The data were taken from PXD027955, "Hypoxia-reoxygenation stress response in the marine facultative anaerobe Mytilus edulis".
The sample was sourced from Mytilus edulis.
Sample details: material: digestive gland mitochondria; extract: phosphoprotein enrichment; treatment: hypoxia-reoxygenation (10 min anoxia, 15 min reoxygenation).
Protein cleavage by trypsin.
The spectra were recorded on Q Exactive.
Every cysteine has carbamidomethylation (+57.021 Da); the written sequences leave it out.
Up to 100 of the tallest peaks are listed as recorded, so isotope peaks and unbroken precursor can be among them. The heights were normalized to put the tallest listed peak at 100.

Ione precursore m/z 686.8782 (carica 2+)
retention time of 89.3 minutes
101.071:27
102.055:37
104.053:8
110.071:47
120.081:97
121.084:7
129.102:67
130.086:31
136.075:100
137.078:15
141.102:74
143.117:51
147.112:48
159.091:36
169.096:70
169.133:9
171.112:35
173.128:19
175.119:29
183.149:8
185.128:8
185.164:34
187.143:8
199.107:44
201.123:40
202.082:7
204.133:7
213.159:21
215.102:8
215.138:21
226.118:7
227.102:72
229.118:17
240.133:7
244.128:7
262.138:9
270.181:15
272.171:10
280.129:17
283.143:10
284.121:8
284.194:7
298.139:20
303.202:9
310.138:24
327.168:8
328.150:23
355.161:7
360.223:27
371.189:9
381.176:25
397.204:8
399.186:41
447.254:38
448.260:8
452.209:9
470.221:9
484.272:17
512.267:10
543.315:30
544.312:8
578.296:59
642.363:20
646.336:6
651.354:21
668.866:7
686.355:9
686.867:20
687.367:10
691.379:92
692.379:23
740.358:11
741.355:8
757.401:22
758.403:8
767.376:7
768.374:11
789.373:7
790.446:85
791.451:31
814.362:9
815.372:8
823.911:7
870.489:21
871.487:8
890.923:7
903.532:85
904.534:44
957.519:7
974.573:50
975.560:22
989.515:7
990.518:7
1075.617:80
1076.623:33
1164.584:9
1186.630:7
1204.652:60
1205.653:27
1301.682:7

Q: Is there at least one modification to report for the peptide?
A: No, none.

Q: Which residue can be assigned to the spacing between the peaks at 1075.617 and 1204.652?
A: The peaks are 129.035 apart, matching glutamate (E) with residue mass 129.043.

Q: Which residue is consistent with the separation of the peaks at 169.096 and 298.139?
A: It works out to 129.043, which fits glutamate (E) (residue mass 129.043).

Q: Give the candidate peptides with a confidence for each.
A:
  APETALVLMSGGVK	99%

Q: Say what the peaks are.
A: 147.112 y1, 303.202 y3, 360.223 y4, 447.254 y5, 578.296 y6, 691.379 y7, 790.446 y8, 903.532 y9, 974.573 y10, 1075.617 y11, 1204.652 y12, 651.354 y13^2, 169.096 b2, 298.139 b3, 399.186 b4, 470.221 b5, 129.102 y1-H2O, 130.086 y1-NH3, 280.129 b3-H2O, 381.176 b4-H2O, 452.209 b5-H2O, 141.102 a2, 371.189 a4, 185.128 int AL, 185.164 int LV-CO, 199.107 int PE-CO, 202.082 int SGG, 213.159 int LV, 227.102 int PE, 284.194 int ALV, 310.138 int PET-H2O, 328.150 int PET, 512.267 int PETAL, 102.055 immonium E, 104.053 immonium M, 448.260 y5 isotope, 692.379 y7 isotope, 791.451 y8 isotope, 904.534 y9 isotope, 1076.623 y11 isotope, 1205.653 y12 isotope